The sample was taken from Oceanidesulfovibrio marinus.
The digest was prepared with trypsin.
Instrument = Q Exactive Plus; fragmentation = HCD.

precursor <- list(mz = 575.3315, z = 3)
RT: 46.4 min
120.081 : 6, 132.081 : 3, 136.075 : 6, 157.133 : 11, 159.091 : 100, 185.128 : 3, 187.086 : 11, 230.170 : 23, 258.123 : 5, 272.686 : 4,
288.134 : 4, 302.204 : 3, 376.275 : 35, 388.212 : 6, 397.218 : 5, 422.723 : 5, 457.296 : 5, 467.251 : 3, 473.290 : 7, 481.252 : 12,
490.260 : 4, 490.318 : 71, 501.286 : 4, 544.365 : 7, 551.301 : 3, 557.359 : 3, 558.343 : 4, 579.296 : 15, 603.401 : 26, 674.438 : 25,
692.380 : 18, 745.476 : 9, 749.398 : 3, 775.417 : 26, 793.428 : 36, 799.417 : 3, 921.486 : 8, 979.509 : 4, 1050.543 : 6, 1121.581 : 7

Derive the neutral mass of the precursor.
Mass (neutral) 1722.973 Da, computed as (m/z − 1.00728) × 3.

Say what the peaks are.
376.28 [y1], 490.32 [y2], 603.40 [y3], 302.20 [y3²⁺], 674.44 [y4], 745.48 [y5], 579.30 [b3], 692.38 [b4], 793.43 [b5], 979.51 [b6], 1050.54 [b7], 1121.58 [b8], 473.29 [y2-NH3], 775.42 [b5-H2O], 551.30 [a3], 157.13 [internal AI-CO], 185.13 [internal AI], 258.12 [internal WA], 288.13 [internal TW], 136.08 [imm. Y], 159.09 [imm. W], 230.17 [cleaved tag]

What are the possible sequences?
(+229.16)-EGYLTWAAINK(+229.16) (secure)

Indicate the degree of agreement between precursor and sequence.
Error in ppm: +0.9 (calculated m/z 575.3310).